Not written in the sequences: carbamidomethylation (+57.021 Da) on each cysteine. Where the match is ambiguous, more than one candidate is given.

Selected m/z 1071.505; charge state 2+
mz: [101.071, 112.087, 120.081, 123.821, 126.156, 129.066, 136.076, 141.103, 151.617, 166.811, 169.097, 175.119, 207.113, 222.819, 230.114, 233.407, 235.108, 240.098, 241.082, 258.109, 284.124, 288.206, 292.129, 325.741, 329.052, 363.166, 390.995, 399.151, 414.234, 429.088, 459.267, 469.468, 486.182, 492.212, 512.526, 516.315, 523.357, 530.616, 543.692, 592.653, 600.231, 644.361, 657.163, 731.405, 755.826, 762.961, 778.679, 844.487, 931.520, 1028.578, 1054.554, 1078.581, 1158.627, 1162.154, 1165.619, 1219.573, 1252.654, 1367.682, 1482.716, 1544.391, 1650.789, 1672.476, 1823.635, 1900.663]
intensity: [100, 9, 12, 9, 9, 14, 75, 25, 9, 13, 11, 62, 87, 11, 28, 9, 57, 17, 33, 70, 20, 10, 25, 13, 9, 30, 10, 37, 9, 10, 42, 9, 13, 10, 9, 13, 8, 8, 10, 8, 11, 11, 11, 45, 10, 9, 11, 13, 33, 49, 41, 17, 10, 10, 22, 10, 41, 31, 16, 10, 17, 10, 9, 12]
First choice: AYQEPADDSSFSLSQEVLR
Confidence: 99%
PTMs: none | Chemical formula: C92H140N24O35 | Theoretical neutral mass: 2140.9913 Da
Annotated peaks:
175.119  y1
288.206  y2
516.315  y4
731.405  y6
844.487  y7
931.520  y8
1078.581  y9
1165.619  y10
1252.654  y11
1367.682  y12
1482.716  y13
1650.789  y15
235.108  b2
363.166  b3
492.212  b4
207.113  a2
141.103  int. PA-CO
169.097  int. PA
230.114  int. QE-CO
240.098  int. QE-H2O
258.109  int. QE
284.124  int. PAD
292.129  int. YQ
399.151  int. PADD
486.182  int. PADDS
101.071  immonium Q
112.087  immonium R-NH3
120.081  immonium F
136.076  immonium Y

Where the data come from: The sample was sourced from Homo sapiens. Recorded for this sample: clinical group: histologically normal; time: adult; material: monocytes; extract: basic reversed-phase peptide fractionation; method: basic reversed-phase fractionation, LTQ Orbitrap Velos; fraction: 15. Fragmented by HCD.